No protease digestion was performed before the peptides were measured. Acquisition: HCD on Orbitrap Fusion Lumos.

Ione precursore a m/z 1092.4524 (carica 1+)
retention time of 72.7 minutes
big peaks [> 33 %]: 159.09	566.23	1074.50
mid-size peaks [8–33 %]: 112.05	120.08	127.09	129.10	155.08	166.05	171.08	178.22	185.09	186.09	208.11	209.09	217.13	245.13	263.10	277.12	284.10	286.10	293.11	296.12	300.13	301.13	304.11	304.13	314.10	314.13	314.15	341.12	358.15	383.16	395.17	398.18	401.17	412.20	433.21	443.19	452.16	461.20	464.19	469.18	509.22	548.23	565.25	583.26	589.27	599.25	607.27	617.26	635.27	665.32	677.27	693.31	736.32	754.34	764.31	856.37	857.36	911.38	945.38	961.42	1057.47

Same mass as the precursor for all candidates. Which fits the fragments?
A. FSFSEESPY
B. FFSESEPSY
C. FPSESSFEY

The answer is FPSESSFEY, option C. In terms of matched b and y ions, the counts are 2 for A, 2 for B and 6 for C.

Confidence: near certain
Labelled peaks:
| m/z | ion |
|---|---|
| 461.20 | b4 |
| 217.13 | a2 |
| 120.08 | immonium F |
| 617.26 | b6-H2O |
| 443.19 | b4-H2O |
| 245.13 | b2 |
| 607.27 | a6 |
| 293.11 | y2-H2O |
| 433.21 | a4 |
| 548.23 | b5 |
| 945.38 | y8 |
| 911.38 | b8 |
| 635.27 | b6 |